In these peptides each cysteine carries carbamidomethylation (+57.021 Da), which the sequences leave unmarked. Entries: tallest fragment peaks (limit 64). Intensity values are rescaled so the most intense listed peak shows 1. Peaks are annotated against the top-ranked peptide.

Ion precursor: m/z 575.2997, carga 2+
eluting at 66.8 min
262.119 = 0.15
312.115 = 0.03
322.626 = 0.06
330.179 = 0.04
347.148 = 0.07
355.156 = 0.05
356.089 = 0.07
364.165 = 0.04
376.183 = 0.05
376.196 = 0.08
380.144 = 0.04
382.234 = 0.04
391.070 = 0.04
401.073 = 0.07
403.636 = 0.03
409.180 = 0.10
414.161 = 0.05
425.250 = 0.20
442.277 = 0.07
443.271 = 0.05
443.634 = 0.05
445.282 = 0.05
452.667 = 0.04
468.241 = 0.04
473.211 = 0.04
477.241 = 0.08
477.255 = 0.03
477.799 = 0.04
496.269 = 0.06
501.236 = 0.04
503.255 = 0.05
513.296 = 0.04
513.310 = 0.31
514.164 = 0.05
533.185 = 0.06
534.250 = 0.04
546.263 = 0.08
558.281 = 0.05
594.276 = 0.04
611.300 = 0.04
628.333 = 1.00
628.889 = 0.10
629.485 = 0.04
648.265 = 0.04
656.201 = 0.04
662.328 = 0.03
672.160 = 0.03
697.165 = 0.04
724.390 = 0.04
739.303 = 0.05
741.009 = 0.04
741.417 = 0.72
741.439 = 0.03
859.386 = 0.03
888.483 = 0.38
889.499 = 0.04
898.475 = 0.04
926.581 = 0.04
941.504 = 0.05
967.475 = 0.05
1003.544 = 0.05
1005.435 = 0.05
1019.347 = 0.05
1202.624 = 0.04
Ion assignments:
* 442.277 = y4
* 513.310 = y5
* 628.333 = y6
* 741.417 = y7
* 888.483 = y8
* 262.119 = b2
* 409.180 = b3
* 425.250 = y4-NH3
* 611.300 = y6-NH3
* 724.390 = y7-NH3
* 859.386 = b8-NH3
* 355.156 = int DAPA
* 376.183 = int FLD
Interpretation: FNFLDAPAVR
Est. probability: 0.99
Modified residues: none | Chemical formula: C54H80N14O14 | Precursor error: -11.3 ppm | Explained intensity: 56% | Bond coverage: 5 of 9 | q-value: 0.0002 | Peptide ends: one end was not made by the enzyme

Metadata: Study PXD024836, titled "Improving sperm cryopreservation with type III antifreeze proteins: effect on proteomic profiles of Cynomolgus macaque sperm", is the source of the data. The protein sample was treated with trypsin for digestion. Recorded on timsTOF Pro.